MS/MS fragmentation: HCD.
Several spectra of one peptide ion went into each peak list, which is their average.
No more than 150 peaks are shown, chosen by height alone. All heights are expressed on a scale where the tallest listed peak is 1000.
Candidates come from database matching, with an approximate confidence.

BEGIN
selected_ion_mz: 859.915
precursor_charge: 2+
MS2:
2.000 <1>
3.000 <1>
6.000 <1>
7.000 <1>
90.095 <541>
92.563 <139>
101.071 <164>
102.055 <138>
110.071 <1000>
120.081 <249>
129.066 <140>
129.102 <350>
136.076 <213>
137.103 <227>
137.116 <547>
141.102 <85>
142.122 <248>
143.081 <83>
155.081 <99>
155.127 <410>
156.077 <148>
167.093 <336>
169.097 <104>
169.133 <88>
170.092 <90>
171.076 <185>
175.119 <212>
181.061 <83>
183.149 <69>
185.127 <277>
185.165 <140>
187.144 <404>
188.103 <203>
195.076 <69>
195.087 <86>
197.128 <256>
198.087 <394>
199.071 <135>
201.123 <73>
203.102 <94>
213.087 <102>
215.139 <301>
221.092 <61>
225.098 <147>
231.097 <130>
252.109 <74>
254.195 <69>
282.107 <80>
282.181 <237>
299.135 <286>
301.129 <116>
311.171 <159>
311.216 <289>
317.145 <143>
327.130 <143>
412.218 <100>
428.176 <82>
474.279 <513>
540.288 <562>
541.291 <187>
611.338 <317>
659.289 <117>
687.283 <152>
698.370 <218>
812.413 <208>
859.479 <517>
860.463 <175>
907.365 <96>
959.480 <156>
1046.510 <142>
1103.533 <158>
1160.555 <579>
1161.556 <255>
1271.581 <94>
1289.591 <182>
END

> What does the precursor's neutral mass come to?
Neutral mass = 2 × (m/z − 1.00728) = 1717.815 Da.

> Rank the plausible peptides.
ITNTEGGSFNSHYGVK[Label:13C(6)15N(2)] - 0.99

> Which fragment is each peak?
110.071 imm H; 1160.555 y11; 137.116 y1-H2O; 474.279 y4; 155.127 y1; 187.144 a2; 611.338 y5; 215.139 b2; 311.216 y3; 299.135 int(TNT-H2O); 197.128 b2-H2O; 1161.556 y11 13C; 120.081 imm F; 698.370 y6; 136.076 imm Y; 812.413 y7; 1289.591 y12; 311.171 b3-H2O; 1103.533 y10; 959.480 y8; 225.098 int(SH); 317.145 int(TNT); 1046.510 y9; 102.055 imm E; 231.097 int(TE); 301.129 int(HY); 213.087 int(TE-H2O); 412.218 b4-H2O; 1271.581 y12-H2O; 203.102 int(TE-CO); 254.195 y2; 221.092 int(YG)

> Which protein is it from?
Metalloprotease PmbA (pmbA, P0AFK0), residues 155 to 170.